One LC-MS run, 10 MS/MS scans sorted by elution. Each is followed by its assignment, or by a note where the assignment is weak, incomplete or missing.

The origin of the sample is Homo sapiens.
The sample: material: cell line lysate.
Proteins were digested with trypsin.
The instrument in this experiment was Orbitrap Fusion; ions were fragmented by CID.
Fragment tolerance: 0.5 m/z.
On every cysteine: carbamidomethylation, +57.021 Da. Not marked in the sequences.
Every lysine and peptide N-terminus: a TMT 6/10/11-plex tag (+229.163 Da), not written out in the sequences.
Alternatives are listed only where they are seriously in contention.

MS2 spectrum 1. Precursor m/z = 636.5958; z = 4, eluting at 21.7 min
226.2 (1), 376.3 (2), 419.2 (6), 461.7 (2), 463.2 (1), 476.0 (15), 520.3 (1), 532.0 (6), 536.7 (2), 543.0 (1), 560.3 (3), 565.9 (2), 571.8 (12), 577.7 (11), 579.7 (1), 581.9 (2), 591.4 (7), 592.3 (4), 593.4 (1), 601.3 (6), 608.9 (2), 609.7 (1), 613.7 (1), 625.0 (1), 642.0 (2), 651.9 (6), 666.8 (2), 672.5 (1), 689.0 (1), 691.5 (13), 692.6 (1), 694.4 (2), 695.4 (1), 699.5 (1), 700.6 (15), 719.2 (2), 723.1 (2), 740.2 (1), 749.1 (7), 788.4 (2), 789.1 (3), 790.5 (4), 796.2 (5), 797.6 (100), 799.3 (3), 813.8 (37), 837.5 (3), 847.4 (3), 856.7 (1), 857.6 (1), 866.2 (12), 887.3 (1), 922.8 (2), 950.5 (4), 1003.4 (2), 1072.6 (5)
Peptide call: SLGNVIHPDVVVNGGQDQSK plus a sodium ion in place of a proton (+21.982 Da), site not determined (strong)
Protein: Isoleucine--tRNA ligase, mitochondrial (IARS2, Q9NSE4)
Explained peaks:
376.3,y1+
591.4,y3+
532.0,y8++
749.1,y12++
797.6,y13++
866.2,y14++
577.7,y14+++
601.3,b4+
700.6,b5+
813.8,b6+
950.5,b7+
476.0,b7++
571.8,y14-H2O+++

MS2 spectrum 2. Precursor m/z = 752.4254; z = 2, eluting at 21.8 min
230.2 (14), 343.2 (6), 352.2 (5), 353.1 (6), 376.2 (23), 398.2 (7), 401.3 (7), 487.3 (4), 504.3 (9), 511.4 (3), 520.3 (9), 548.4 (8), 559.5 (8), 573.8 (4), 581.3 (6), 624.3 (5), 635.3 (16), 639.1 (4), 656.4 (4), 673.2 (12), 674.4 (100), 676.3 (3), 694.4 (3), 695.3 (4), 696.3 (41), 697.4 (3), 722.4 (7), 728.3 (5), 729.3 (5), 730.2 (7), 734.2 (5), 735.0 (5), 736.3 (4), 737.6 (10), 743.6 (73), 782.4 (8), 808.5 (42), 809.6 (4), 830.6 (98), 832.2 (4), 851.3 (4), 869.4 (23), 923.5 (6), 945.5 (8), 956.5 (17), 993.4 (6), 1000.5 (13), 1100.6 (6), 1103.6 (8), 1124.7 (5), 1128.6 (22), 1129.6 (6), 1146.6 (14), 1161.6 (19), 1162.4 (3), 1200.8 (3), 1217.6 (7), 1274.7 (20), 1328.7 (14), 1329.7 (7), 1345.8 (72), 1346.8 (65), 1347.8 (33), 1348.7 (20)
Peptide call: no peptide assigned

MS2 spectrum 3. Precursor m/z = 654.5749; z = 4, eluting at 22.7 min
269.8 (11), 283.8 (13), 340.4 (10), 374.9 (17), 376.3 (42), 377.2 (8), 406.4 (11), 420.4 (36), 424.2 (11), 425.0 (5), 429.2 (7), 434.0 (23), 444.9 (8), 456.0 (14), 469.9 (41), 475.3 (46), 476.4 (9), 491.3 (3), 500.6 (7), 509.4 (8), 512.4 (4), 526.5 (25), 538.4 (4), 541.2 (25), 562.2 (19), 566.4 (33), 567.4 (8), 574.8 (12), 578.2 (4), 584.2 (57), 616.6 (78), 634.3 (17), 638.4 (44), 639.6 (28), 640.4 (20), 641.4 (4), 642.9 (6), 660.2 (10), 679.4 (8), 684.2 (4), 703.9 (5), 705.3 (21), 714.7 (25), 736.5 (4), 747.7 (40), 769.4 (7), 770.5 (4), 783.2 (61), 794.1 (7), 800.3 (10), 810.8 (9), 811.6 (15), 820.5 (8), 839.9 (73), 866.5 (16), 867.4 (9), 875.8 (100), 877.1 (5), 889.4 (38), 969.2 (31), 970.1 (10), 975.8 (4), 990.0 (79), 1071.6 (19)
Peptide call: QAHLCVLASNCDEPMYVK, carrying a sodium ion in place of a proton (+21.982 Da) at an undetermined site (strong)
Protein: Small ribosomal subunit protein eS12 (RPS12, P25398)
Explained peaks:
376.3,y1+
475.3,y2+
638.4,y3+
769.4,y4+
866.5,y5+
434.0,y5++
509.4,y6++
703.9,y9++
747.7,y10++
783.2,y11++
969.2,y14++
429.2,b2+
566.4,b3+
283.8,b3++
679.4,b4+
340.4,b4++
420.4,b5++
469.9,b6++
526.5,b7++
562.2,b8++
800.3,b12++
875.8,b13++
538.4,a3+
377.2,y1+ M+1
476.4,y2+ M+1
567.4,b3+ M+1
770.5,y4+ M+1
867.4,y5+ M+1

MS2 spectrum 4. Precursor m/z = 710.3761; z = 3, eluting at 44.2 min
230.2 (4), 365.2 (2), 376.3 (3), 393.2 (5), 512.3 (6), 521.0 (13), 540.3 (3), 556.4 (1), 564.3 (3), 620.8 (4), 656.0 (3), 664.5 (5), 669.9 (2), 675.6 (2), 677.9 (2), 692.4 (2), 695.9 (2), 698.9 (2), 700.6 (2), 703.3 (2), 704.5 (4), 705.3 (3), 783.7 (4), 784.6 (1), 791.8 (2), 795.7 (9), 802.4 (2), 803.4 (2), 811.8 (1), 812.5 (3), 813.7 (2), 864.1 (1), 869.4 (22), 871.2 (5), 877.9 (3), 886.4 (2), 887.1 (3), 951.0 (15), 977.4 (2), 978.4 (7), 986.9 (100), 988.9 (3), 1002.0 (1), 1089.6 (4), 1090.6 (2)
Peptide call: no peptide assigned

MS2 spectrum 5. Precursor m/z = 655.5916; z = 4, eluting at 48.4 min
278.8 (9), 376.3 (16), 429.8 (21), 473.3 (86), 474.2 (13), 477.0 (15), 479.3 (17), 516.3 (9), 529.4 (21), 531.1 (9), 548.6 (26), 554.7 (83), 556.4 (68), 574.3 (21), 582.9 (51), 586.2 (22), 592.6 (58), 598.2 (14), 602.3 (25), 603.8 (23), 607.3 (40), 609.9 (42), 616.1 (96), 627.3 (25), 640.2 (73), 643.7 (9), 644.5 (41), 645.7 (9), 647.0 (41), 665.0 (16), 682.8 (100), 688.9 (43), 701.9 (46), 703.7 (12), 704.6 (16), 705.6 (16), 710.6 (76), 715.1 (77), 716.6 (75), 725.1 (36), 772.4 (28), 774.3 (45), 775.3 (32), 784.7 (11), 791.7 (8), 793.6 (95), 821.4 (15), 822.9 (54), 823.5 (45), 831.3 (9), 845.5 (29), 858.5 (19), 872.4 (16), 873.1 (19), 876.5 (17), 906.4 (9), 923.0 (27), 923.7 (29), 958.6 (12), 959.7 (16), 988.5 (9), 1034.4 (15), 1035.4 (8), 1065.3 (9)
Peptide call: AETLMTVTDPVHDIAFAPNLGR and a sodium ion in place of a proton (+21.982 Da), position not fixed by the fragments (strong)
Protein: Nucleoporin SEH1 (SEH1L, Q96EE3)
Explained peaks:
556.4,y5+
278.8,y5++
627.3,y6+
774.3,y7+
845.5,y8+
958.6,y9+
715.1,y13++
772.4,y14++
822.9,y15++
872.4,y16++
923.0,y17++
531.1,b3+
644.5,b4+
876.5,b6+
831.3,b13++
923.7,b15++
858.5,b6-H2O+
645.7,b4+ M+1

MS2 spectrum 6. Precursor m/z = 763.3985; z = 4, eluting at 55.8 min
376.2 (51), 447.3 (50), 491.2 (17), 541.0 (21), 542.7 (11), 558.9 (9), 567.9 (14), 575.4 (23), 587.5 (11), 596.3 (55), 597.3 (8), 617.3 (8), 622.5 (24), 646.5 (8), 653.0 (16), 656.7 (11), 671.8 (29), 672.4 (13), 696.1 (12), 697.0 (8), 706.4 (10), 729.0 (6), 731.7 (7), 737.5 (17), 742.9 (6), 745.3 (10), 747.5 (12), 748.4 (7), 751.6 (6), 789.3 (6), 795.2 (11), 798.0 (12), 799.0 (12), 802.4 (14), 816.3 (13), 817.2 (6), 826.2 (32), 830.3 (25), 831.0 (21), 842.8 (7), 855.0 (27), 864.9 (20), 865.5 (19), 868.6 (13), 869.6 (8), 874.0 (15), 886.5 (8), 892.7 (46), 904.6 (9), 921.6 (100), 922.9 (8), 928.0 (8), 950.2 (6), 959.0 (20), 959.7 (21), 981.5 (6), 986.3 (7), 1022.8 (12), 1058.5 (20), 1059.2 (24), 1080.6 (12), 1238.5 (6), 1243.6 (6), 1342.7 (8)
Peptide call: AIQPDNIVYVMDASIGQACEAQAK (very strong)
Theoretical neutral mass: 3049.5618 Da; Protein: Signal recognition particle subunit SRP54 (SRP54, P61011); Cleavage: one end was not made by the enzyme; Order taken from the database: A1-N6, Q17-A18, C19-E20
Explained peaks:
376.2,y1+
447.3,y2+
575.4,y3+
646.5,y4+
567.9,y8++
596.3,y9++
653.0,y10++
731.7,y12++
789.3,y13++
855.0,y14++
904.6,y15++
986.3,y16++
868.6,b6+
981.5,b7+
1080.6,b8+
1243.6,b9+
1342.7,b10+
795.2,b12++
830.3,b13++
874.0,b14++
959.0,b16++
1058.5,b18++
1238.5,b21++
921.6,b15-H2O++
950.2,b16-H2O++
622.5,b9++ or b4-NH3+
737.5,b5-NH3+ or b11++
869.6,b6+ M+1

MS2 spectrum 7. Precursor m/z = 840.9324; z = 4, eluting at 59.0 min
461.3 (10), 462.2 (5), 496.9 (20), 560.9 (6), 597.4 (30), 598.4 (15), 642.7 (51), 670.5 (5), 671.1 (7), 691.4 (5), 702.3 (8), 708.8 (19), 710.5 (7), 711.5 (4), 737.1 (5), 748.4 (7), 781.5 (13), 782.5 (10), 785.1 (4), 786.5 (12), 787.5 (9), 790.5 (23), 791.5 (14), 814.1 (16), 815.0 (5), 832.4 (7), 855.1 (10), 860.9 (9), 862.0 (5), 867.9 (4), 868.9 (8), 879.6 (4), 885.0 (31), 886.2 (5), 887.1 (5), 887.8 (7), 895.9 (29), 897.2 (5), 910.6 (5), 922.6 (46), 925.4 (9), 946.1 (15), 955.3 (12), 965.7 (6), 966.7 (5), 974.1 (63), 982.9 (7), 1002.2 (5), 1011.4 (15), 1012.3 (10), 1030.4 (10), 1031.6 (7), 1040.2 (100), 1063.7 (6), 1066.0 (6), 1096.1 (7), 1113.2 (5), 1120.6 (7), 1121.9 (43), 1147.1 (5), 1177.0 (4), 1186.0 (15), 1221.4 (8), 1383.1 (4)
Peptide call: AYGLGVMAQYGGDNYRPFCTEALPLLVR (very strong)
Theoretical neutral mass: 3359.6998 Da; Protein: Importin-5 (IPO5, O00410); Cleavage: one end was not made by the enzyme; Order taken from the database: A1-G5, Y10-D13, R16-T20, P24-R28
Explained peaks:
597.4,y5+
710.5,y6+
781.5,y7+
910.6,y8+
786.5,y13++
867.9,y14++
925.4,y15++
691.4,b5+
790.5,b6+
461.3,b7++
496.9,b8++
1120.6,b9+
895.9,b15++
1030.4,y18-H2O++
814.1,b14++ or y21+++
1011.4,y9+ or y17++
598.4,y5+ M+1
791.5,b6+ M+1

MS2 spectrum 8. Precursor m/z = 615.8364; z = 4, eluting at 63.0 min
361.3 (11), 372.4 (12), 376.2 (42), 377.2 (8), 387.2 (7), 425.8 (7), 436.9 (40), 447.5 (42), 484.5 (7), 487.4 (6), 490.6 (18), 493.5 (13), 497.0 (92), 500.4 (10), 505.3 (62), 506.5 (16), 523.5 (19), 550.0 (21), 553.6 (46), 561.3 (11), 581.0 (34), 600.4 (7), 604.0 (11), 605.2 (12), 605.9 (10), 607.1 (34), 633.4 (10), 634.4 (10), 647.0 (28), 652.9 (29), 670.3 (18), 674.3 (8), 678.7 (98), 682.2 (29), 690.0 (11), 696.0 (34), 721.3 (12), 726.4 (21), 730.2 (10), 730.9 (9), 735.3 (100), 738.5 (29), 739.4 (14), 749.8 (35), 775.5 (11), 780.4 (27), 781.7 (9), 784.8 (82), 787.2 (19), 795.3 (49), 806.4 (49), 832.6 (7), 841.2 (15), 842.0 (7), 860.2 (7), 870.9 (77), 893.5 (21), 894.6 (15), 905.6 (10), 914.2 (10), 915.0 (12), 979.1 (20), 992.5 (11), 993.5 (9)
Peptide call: QSTSFLVLQEILESEEK + a sodium ion in place of a proton (+21.982 Da) (site open) (strong)
Protein: PDZ and LIM domain protein 1 (PDLIM1, O00151)
Explained peaks:
376.2,y1+
505.3,y2+
634.4,y3+
721.3,y4+
436.9,y5++
493.5,y6++
550.0,y7++
678.7,y9++
735.3,y10++
784.8,y11++
841.2,y12++
915.0,y13++
633.4,b4+
780.4,b5+
893.5,b6+
992.5,b7+
553.6,b8++
682.2,b10++
738.5,b11++
795.3,b12++
870.9,b13++
914.2,b14++
487.4,y2-H2O+
377.2,y1+ M+1
506.5,y2+ M+1
894.6,b6+ M+1

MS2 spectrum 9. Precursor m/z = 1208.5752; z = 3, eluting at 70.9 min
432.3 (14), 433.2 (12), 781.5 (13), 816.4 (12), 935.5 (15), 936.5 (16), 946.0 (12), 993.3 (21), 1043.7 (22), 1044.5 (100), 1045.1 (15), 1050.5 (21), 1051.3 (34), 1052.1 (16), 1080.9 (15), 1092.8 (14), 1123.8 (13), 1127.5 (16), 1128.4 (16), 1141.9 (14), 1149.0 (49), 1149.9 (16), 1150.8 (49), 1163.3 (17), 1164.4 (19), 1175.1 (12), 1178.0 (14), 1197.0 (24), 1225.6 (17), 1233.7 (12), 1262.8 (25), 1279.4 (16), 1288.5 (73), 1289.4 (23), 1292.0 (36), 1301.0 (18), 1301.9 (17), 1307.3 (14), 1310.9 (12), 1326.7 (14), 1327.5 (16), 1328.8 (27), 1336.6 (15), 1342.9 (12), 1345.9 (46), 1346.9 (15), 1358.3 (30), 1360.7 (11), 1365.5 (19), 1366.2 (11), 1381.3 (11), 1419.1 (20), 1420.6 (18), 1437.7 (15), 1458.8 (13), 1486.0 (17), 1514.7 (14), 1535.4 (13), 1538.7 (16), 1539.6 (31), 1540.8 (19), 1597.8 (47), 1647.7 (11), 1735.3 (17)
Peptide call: SDLFQDDLYPDTAGPEAALEAEEWFEGK, carrying a sodium ion in place of a proton (+21.982 Da) at an undetermined site (weak)
Explained peaks:
993.3,y16++
1043.7,y17++
432.3,b2+
935.5,b6+
1050.5,b7+
1326.7,b9+
1538.7,b11+
1225.6,b21++
1365.5,b23++

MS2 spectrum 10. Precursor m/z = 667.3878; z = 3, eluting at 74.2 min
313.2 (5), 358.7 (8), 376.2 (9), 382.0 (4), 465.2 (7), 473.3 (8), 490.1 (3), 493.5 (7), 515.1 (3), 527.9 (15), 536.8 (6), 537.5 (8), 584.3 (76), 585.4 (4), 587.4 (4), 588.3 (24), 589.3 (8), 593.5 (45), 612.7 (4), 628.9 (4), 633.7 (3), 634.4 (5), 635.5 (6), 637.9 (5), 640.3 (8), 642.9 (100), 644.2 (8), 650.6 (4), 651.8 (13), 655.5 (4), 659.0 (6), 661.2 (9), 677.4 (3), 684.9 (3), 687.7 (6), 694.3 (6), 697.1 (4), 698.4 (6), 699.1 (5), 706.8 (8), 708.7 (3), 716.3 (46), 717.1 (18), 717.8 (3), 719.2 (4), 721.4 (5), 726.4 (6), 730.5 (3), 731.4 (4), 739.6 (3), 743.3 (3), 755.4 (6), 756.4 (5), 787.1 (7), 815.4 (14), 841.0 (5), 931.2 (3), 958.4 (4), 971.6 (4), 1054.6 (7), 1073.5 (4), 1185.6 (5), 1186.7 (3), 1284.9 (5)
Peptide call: LLESWLTLVQD[-18.0106]DK (weak); else LLESWLTLVQDD[-18.0106]K (weak)
Localization is not certain.
Protein: Exportin-4 (XPO4, Q9C0E2)
Explained peaks (best match):
376.2,y1+
588.3,y3+
716.3,y4+
358.7,y4++
815.4,y5+
971.6,b6+
536.8,b7++
1185.6,b8+
593.5,b8++
642.9,b9++
755.4,b11++
473.3,y2-H2O+
527.9,b7-H2O++
584.3,b8-H2O++
589.3,y3+ M+1
717.1,y4+ M+1
1186.7,b8+ M+1